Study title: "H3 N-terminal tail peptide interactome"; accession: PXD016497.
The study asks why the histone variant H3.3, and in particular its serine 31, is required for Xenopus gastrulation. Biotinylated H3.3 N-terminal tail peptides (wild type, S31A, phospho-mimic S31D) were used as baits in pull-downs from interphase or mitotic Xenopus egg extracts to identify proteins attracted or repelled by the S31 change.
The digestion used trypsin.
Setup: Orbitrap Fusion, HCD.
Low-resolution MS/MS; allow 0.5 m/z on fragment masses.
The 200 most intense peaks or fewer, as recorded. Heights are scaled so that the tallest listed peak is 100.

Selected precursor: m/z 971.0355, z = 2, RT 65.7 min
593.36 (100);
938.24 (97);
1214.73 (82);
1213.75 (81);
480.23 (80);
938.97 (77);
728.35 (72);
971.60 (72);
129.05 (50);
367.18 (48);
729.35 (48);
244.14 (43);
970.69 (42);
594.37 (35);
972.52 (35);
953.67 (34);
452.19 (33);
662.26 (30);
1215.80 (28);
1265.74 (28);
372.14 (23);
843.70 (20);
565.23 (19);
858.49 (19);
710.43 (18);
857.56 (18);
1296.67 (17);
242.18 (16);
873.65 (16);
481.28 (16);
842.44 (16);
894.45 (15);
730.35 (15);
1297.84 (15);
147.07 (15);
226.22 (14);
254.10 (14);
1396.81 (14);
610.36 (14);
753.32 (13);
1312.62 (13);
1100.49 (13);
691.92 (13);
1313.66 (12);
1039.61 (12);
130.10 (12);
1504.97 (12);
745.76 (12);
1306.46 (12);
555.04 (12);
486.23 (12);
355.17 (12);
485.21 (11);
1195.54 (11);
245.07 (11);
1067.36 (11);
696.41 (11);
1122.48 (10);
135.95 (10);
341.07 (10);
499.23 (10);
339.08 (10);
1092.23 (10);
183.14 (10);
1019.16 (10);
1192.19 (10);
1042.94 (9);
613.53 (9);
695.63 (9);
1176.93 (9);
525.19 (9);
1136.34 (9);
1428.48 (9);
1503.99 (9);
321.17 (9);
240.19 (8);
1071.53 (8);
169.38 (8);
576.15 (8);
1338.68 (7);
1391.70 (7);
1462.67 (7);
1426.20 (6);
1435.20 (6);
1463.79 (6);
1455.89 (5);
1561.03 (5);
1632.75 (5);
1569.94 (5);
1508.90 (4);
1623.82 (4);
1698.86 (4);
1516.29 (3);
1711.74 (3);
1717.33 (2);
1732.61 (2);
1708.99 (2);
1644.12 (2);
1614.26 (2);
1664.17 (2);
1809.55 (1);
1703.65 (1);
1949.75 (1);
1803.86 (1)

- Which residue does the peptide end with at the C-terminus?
  That is lysine (K).

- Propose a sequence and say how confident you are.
  1) AGTHILC(diox)IKDMAGLLKPK, probability 0.90

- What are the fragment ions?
    129.05 b2
  147.07 y1
  226.22 y2-H2O
  244.14 y2
  339.08 a4
  367.18 b4
  372.14 y3
  452.19 a5
  480.23 b5
  481.28 b5 M+1
  485.21 y4 or b9++
  593.36 b6
  594.37 b6 M+1
  710.43 b7-H2O
  728.35 b7
  857.56 y8
  1213.75 y11
  1569.94 b15

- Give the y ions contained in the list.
  y1, y2, y3, y8 and y11.

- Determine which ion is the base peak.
  The ion observed at m/z 593.36 is b6. It represents the first 6 residues (AGTHIL), charge 1+.